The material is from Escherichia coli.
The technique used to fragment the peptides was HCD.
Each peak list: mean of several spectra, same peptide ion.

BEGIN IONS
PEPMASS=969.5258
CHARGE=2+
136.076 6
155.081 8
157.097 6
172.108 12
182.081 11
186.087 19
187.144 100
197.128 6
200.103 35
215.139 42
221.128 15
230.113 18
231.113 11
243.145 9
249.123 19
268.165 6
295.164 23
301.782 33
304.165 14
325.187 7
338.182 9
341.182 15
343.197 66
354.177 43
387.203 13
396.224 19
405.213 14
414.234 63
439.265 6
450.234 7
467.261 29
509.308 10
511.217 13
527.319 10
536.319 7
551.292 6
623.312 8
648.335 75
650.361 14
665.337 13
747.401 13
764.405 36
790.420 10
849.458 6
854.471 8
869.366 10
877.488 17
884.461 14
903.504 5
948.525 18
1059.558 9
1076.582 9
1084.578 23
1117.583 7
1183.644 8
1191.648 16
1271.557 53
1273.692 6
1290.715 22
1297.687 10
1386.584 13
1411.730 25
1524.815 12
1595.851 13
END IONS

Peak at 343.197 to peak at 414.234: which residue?
Here the gap is 71.037, a match for alanine (A) with its residue mass of 71.037.

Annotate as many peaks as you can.
  182.081 y1 +Y
  295.164 y2 +I
  648.335 y6
  747.401 y7 +V
  884.461 y8 +H
  1084.578 y10 +SL
  1183.644 y11 +V
  1297.687 y12 +N
  1411.730 y13 +N
  1524.815 y14 +L
  1595.851 y15 +A
  215.139 b2 +TI
  343.197 b3 +Q
  414.234 b4 +A
  527.319 b5 +L
  854.471 b8 +NNV
  1191.648 b11 +SLH
  1290.715 b12 +V
  405.213 y3-H2O
  197.128 b2-H2O
  325.187 b3-H2O
  396.224 b4-H2O
  509.308 b5-H2O
  1273.692 b12-NH3
  187.144 a2
  172.108 internal QA-CO
  186.087 internal GQ
  200.103 internal QA
  268.165 internal VPA
  338.182 internal SLH
  354.177 internal PAGQ
  467.261 internal PAGQI
  136.076 Imm-Y

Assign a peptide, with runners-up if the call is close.
TIQALNNVSLHVPAGQIY (almost certain)